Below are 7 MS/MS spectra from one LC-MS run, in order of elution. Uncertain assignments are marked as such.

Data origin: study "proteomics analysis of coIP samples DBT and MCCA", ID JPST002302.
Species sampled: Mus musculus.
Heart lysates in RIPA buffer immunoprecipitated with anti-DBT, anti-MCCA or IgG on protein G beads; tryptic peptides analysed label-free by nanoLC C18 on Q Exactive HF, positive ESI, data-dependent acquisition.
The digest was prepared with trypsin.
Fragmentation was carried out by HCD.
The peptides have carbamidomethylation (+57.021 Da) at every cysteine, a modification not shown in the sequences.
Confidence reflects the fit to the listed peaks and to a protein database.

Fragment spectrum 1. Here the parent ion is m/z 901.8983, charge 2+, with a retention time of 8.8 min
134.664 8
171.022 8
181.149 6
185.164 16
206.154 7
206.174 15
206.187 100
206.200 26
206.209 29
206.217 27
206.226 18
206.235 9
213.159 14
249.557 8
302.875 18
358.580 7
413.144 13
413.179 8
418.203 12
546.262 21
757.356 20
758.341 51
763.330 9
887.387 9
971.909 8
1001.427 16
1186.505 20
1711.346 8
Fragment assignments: y4 at 418.20, y5 at 546.26, y7 at 758.34, y8 at 887.39, y9 at 1001.43, y11 at 1186.51, b2 at 213.16, a2 at 185.16
Best hit: LVAGEM(+15.99)GQNEPDQGGQ(+0.98)R
Match probability: 80%

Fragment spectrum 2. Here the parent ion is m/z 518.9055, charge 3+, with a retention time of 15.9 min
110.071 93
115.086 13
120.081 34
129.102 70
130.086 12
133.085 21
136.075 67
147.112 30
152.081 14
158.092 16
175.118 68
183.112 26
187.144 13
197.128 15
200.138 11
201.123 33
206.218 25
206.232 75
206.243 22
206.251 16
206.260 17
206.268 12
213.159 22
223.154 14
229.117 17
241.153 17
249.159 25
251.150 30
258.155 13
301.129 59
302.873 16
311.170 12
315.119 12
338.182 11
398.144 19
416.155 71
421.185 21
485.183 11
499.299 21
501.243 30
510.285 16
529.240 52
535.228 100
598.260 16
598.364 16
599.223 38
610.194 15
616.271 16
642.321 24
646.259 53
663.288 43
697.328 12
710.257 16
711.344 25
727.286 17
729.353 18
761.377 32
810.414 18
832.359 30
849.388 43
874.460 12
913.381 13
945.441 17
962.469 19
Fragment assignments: y1 at 175.12, y3 at 485.18, y4 at 599.22, y5 at 727.29, y7 at 913.38, b2 at 229.12, b4 at 529.24, b5 at 642.32, b6 at 729.35, y1-NH3 at 158.09, y2-CH4SO at 258.16, y3-CH4SO at 421.19, y4-CH4SO at 535.23, y5-CH4SO at 663.29, y5-NH3 at 710.26, y7-CH4SO at 849.39, y8-CH4SO at 962.47, b6-H2O at 711.34, b7-H2O at 810.41, a2 at 201.12, a4 at 501.24, HIS internal at 338.18, DYH internal at 416.16, H immonium at 110.07, Y immonium at 136.08
Best hit: LDYHISVQNM(+31.99)M(+15.99)R
Match probability: 90%

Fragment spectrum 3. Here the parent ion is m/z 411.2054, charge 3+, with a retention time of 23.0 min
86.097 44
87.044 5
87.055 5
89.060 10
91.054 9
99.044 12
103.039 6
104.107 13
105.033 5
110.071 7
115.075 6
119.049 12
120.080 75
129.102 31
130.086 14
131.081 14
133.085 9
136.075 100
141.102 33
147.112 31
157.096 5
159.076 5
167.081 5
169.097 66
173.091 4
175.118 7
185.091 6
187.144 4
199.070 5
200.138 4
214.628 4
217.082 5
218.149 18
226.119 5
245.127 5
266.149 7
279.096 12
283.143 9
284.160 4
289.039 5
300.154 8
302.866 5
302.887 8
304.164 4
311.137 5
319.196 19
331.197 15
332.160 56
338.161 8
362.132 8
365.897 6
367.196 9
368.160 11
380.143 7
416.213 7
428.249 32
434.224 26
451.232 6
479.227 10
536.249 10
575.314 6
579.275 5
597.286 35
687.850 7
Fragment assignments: y1 at 147.11, y2 at 218.15, y3 at 319.20, y4 at 434.22, y5 at 597.29, b2 at 169.10, b3 at 332.16, b4 at 479.23, b5 at 536.25, y1-H2O at 129.10, y1-NH3 at 130.09, y2-H2O at 200.14, y4-H2O at 416.21, y5-H2O at 579.28, a2 at 141.10, a3 at 304.16, a4 at 451.23, GV internal at 157.10, TA internal at 173.09, DT-H2O internal at 199.07, DT internal at 217.08, YD internal at 279.10, YF-CO internal at 283.14, YF internal at 311.14, YDT-H2O internal at 362.13, YFG internal at 368.16, YDT internal at 380.14, F immonium at 120.08, Y immonium at 136.08
Best hit: (+26.02)-AAYFGVYDTAK
Match probability: 90%

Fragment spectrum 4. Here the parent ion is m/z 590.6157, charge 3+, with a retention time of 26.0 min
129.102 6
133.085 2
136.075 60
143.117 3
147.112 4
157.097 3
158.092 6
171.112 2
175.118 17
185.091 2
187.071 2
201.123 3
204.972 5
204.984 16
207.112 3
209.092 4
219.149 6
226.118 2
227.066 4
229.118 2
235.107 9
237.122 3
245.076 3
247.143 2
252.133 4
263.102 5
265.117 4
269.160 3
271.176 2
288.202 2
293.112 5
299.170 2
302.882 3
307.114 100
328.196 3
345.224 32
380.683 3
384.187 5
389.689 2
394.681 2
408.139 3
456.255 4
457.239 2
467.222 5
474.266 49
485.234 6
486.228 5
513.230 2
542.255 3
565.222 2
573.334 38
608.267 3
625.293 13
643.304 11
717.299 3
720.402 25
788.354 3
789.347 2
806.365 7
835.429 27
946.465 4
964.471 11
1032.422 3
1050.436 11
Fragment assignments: y1 at 175.12, y2 at 288.20, y3 at 345.22, y4 at 474.27, y5 at 573.33, y6 at 720.40, y7 at 835.43, y8 at 964.47, b2 at 269.16, b3 at 384.19, b4 at 485.23, b5 at 542.26, b6 at 643.30, b7 at 806.37, b9 at 1050.44, y1-NH3 at 158.09, y2-NH3 at 271.18, y3-NH3 at 328.20, y4-H2O at 456.26, y4-NH3 at 457.24, y8-H2O at 946.47, b2-NH3 at 252.13, b4-H2O at 467.22, b6-H2O at 625.29, b7-H2O at 788.35, b7-H2O^2 at 394.68, b9-H2O at 1032.42, GL-CO internal at 143.12, GL internal at 171.11, EG internal at 187.07, VE-CO internal at 201.12, FV-CO internal at 219.15, ED-H2O internal at 227.07, VE internal at 229.12, DF-CO internal at 235.11, TY-CO internal at 237.12, ED internal at 245.08, FV internal at 247.14, DF internal at 263.10, TY internal at 265.12, YE internal at 293.11, YED internal at 408.14, Y immonium at 136.08
Best hit: (+26.02)-NKDTGTYEDFVEGLR
Match probability: 90%

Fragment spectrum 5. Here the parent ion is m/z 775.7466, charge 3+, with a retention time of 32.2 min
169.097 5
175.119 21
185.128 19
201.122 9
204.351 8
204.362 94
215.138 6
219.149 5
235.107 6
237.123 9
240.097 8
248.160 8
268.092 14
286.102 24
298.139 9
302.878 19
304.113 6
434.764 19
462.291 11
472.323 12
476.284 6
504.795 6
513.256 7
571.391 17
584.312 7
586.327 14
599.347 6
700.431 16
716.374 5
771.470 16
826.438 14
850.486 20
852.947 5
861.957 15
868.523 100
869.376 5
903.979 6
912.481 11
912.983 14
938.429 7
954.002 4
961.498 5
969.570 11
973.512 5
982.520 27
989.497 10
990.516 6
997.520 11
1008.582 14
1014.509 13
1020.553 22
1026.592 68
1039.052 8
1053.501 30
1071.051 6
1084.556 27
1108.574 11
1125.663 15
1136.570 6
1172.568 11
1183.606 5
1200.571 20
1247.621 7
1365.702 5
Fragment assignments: none made
Best hit: none found

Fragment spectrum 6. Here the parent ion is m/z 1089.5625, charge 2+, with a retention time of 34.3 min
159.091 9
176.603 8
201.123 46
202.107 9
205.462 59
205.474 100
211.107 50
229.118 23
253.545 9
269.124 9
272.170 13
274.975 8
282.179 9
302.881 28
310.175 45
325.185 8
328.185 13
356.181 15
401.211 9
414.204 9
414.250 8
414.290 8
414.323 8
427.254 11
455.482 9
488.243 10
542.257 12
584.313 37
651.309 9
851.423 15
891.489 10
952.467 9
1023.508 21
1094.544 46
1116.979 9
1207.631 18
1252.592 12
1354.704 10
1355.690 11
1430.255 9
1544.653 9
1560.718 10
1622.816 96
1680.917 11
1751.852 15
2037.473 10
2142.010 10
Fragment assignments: y3 at 401.21, y4 at 488.24, y5 at 651.31, y7 at 851.42, y8 at 952.47, y9 at 1023.51, y10 at 1094.54, y11 at 1207.63, y12 at 1354.70, y15 at 1622.82, y16 at 1751.85, b2 at 229.12, b3 at 328.19, b4 at 427.25, b2-H2O at 211.11, b3-H2O at 310.18, a2 at 201.12, PGN internal at 269.12
Best hit: (+42.01)-VSVVEPGNFIAATSLYSPER
Match probability: 85%

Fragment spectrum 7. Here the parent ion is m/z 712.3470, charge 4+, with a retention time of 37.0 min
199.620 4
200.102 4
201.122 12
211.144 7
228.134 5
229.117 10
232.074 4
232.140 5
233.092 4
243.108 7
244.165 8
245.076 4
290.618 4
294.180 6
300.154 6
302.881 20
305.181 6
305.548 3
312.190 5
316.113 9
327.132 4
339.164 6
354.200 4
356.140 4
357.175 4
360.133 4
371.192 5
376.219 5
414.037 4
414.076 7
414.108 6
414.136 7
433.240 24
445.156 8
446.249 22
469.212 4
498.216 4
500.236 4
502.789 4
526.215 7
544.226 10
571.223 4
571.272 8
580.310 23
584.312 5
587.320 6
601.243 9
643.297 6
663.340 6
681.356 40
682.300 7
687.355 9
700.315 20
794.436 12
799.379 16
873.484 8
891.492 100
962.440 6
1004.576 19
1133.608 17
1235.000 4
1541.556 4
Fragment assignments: y3 at 305.18, y4 at 376.22, y5 at 433.24, y6 at 580.31, y7 at 681.36, y8 at 794.44, y9 at 891.49, y9^2 at 446.25, b2 at 229.12, b3 at 300.15, b5 at 544.23, y7-H2O at 663.34, y9-H2O at 873.48, b5-H2O at 526.22, a2 at 201.12, PL internal at 211.14, ED internal at 245.08, PLT-H2O internal at 294.18, PLT internal at 312.19, AED internal at 316.11, YY internal at 327.13, EAED internal at 445.16, PLTFGA internal at 587.32
Best hit: VEAEDLGVYYCFQGSHVPLTFGAGTK via the M+1 peak
Match probability: 90%